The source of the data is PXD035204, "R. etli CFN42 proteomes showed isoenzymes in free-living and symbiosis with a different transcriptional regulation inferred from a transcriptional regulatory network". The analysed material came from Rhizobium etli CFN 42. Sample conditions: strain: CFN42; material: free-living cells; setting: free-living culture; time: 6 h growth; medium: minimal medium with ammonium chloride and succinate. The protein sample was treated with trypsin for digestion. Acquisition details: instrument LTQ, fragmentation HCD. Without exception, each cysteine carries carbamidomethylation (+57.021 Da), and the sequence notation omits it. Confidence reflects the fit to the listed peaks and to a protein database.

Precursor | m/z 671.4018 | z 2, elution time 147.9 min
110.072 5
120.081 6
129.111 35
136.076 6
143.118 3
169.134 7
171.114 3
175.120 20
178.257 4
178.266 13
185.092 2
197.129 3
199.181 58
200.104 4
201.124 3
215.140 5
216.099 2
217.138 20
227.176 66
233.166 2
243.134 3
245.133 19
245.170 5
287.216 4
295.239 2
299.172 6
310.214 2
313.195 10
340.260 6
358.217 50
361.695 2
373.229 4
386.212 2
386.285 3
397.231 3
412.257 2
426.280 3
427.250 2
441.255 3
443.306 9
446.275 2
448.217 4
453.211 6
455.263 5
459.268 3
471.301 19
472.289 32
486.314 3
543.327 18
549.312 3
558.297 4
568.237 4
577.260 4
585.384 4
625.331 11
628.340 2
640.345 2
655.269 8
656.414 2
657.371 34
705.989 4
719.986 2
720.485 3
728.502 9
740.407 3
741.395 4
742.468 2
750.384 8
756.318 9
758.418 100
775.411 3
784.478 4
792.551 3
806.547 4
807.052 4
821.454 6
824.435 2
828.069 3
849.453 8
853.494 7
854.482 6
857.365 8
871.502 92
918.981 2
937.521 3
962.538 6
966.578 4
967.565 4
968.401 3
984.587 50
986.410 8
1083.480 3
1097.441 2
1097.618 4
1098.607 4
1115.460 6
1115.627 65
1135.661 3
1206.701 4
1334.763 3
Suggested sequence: LIMLLTNAPSIR
Est. probability: 0.99
Lower-ranked matches: none close
Precursor mass error: +3.0 ppm; Explained intensity: 68%; Bonds covered: 9 of 11; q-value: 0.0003; Measured neutral mass: 1340.789 Da
Interpreted peaks: 175.12 y1 | 185.09 int(PS) | 197.13 int(LT-H2O) | 199.18 a2 | 201.12 int(SI) | 215.14 int(LT) | 216.10 int(TN) | 217.14 int(IM-CO) | 227.18 b2 | 245.13 int(IM) | 358.22 b3 | 427.25 y8-H2O^2 | 443.31 a4 | 455.26 y4-NH3 | 459.27 int(MLLT) | 471.30 b4 | 472.29 y4 | 543.33 y5 | 549.31 y10-H2O^2 | 640.35 y6-NH3 | 657.37 y6 | 740.41 y7-H2O | 741.40 y7-NH3 | 758.42 y7 | 853.49 b8-NH3 | 854.48 y8-NH3 | 871.50 y8 | 966.58 y9-H2O | 967.57 b9 | 984.59 y9 | 1097.62 y10-H2O | 1098.61 y10-NH3 | 1115.63 y10